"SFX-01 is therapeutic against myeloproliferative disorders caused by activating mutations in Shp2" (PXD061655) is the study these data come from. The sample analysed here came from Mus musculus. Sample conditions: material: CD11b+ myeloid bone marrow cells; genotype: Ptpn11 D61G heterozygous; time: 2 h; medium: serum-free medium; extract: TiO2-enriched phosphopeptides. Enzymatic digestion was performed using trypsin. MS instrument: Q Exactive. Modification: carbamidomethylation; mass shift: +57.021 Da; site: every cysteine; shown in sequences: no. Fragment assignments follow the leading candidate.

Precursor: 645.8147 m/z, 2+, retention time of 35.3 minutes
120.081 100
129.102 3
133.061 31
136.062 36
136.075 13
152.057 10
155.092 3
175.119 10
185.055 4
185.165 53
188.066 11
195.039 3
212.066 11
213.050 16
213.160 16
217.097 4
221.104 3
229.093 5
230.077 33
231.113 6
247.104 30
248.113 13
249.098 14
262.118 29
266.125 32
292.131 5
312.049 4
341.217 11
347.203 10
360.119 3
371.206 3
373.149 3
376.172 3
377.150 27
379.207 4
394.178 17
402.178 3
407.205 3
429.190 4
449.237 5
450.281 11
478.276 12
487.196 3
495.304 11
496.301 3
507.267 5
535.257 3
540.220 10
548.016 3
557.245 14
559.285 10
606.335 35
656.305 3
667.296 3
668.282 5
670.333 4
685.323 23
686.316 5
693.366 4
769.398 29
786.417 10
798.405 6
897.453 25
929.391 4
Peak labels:
ion	m/z
y1 +N	133.061
y2 +N	247.104
b2 +VI	213.160
b3 +Q	341.217
b4 +H	478.276
b5 +Q	606.335
b6 +Y	769.398
b7 +Q	897.453
b7 2+	449.237
y2-H2O	229.093
y2-NH3	230.077
y3-NH3	377.150
a2	185.165
a4	450.281
internal FN	262.118
internal QH	266.125
internal QY	292.131
internal IQH	379.207
internal HQY	429.190
internal IQHQ	507.267
internal QHQY	557.245
imm(F)	120.081
imm(Y)	136.075
Suggested sequence: VIQHQYQFNN [high, 99%]
Chemical formula: C58H83N17O17
Precursor mass error: -0.3 ppm
Explained intensity: 63%
Bond coverage: 8 of 9
Neutral mass: 1289.615 Da
Specificity: one end was not made by the enzyme
Residues the ladder does not order: V1-I2